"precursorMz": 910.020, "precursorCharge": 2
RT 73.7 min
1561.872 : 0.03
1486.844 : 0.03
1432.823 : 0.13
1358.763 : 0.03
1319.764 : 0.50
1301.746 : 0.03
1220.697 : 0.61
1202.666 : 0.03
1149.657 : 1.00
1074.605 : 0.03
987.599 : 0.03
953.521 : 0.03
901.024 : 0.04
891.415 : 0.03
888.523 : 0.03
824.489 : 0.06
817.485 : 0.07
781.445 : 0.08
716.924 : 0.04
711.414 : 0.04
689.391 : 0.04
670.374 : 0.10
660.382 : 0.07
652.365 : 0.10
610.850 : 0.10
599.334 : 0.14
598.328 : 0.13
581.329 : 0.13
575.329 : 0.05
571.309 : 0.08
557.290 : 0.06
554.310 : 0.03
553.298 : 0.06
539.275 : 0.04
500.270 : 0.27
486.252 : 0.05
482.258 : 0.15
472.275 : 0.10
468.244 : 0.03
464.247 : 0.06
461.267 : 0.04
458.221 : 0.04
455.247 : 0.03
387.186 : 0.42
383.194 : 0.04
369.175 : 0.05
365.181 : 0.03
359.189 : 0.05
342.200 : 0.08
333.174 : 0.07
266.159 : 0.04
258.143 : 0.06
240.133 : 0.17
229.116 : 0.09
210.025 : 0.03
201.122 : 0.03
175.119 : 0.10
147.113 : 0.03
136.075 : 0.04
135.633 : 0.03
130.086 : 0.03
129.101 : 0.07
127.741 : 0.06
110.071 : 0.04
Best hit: GTVEIVAPVELIHKGEK (near certain)
Theoretical neutral mass: 1818.0251 Da; Bond coverage: 12 of 16
Peak identities: Imm-H (110.071); y1-H2O (129.101); y1-NH3 (130.086); y1 (147.113); int TV (201.122); int VE (229.116); b3-H2O (240.133); b3 (258.143); int HK (266.159); y3 (333.174); int VEI (342.200); a4 (359.189); b4-H2O (369.175); b4 (387.186); y4 (461.267); a5 (472.275); b5-H2O (482.258); b5 (500.270); y10²⁺ (575.329); b6-H2O (581.329); y5 (598.328); b6 (599.334); y11²⁺ (610.850); b7-H2O (652.365); y12²⁺ (660.382); b7 (670.374); int PVELIH (689.391); y6 (711.414); y13²⁺ (716.924); y14²⁺ (781.445); y7 (824.489); parent-H2O²⁺ (901.024); y8 (953.521); y10 (1149.657); y11-H2O (1202.666); y11 (1220.697); y12-H2O (1301.746); y12 (1319.764); b13 (1358.763); y13 (1432.823); b14 (1486.844); y14 (1561.872)

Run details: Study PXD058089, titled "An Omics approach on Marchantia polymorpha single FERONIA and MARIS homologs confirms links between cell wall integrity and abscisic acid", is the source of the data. Taxonomy: Marchantia polymorpha. Conditions of this sample: run type: fraction series; material: thallus with rhizoids; pooled conditions: Tak-1, Tak-2, Mpfer-1, Mpmri-1; extract: strong cation exchange fractionation; fraction: SCX fraction 8. Digestion enzyme: trypsin. Acquisition details: instrument Q Exactive Plus, fragmentation HCD.